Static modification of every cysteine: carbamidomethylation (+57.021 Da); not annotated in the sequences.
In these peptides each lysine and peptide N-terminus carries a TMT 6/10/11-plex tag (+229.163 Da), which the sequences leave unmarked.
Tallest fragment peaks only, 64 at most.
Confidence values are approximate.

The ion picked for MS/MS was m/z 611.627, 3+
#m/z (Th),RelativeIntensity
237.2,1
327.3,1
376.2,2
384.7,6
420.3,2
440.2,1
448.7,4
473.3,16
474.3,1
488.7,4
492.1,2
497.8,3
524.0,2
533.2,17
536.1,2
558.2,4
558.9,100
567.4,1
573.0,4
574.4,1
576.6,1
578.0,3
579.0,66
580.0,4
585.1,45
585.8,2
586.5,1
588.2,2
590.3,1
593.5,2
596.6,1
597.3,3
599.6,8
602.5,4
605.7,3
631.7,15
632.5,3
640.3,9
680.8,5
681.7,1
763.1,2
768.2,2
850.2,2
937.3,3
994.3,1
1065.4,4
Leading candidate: TDSTESSGAQS[Phospho]PK (prob. 0.99)
Mods: phosphorylation on S11 | Elemental formula: C66[13C]8H124N17[15N]2O32P | Calculated mass: 1831.8606 Da | Explained intensity: 43% | Bond coverage: 6 of 12 | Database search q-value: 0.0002 | From protein: Adenomatous polyposis coli protein (Apc, B2RUG9) | Residues: 2819-2831 | Order not fixed by the main ion series: T1-S6, P12-K13
Annotation: 579.0 precursor-H3PO4^3+, 533.2 b3 or b9^2+, 473.3 y2, 631.7 b11-H3PO4^2+, 640.3 y3, 384.7 y4^2+, 488.7 b8-H2O^2+, 448.7 y6^2+, 1065.4 b9, 605.7 precursor-H2O^3+, 597.3 b10^2+, 497.8 b8^2+, 937.3 b7, 420.3 y5^2+, 850.2 b6, 474.3 y2 M+1

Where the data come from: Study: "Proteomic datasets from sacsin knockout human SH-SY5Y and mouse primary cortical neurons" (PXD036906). Taxon: Mus musculus. Proteolysis: trypsin. For these spectra the fragmentation method was CID. Fragments were measured at unit resolution, so match them within 0.5 m/z.